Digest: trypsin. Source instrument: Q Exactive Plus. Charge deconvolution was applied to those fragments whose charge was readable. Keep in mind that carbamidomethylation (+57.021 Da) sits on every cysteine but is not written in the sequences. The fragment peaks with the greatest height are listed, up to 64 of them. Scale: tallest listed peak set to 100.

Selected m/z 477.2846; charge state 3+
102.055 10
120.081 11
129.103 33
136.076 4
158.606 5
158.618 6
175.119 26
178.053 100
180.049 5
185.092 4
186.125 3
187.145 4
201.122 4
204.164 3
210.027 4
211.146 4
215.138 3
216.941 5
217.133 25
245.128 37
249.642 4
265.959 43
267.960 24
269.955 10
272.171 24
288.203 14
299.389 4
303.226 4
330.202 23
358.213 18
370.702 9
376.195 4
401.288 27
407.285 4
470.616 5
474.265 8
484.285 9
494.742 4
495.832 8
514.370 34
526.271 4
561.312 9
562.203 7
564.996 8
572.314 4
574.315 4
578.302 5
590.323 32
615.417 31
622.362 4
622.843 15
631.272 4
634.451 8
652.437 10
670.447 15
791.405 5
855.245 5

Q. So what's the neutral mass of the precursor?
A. 1428.832 Da, calculated as (m/z − 1.00728) × 3.

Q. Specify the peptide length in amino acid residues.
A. The peptide has 13 residues.

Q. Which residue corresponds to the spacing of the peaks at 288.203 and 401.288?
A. The gap comes to 113.085. The residue that fits is leucine or isoleucine (L/I), residue mass 113.084.

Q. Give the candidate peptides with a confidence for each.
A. KGNIATTETLLIR
Conf.: 99%

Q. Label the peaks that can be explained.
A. y4+ = 514.370, y5+ = 615.417, y3+ = 401.288, y1+ = 175.119, a3+ = 272.171, y2+ = 288.203, E immonium = 102.055, b5+ = 484.285, b2+ = 186.125

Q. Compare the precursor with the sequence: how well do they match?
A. The calculated m/z equals 477.2840; accordingly, the error equals +1.4 ppm.